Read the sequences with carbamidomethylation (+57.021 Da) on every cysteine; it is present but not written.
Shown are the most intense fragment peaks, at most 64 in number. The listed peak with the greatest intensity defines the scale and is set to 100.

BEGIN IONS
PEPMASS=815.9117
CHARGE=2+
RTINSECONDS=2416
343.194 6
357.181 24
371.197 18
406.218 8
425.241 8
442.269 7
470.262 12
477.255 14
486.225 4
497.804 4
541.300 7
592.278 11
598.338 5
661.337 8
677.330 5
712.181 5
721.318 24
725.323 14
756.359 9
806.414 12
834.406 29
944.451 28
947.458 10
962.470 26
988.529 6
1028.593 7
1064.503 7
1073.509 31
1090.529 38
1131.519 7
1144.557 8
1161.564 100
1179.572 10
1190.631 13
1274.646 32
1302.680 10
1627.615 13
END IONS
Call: VADALAQQLEDAMQK
Estimated probability: 0.99
Modified residues: none; Explained intensity: 71%; Bond coverage: 9 of 14; Measured neutral mass: 1629.809 Da; Order not shown by the fragments: V1-A4, M13-K15
Fragment ions:
357.18	b4
371.20	internal-QLE
406.22	y3
442.27	a5
470.26	b5
477.26	y4
486.23	internal-QLED
541.30	b6
592.28	y5
721.32	y6
834.41	y7
944.45	y8-H2O
962.47	y8
1073.51	y9-NH3
1090.53	y9
1161.56	y10
1274.65	y11

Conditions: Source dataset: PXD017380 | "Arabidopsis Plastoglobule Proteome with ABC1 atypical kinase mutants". Derived from Arabidopsis thaliana. Recorded for this sample: strain: Col-0; time: 2.5 weeks growth; medium: soil, 16 hour photoperiod. Proteolytic enzyme: trypsin. Instrument of acquisition: Q Exactive.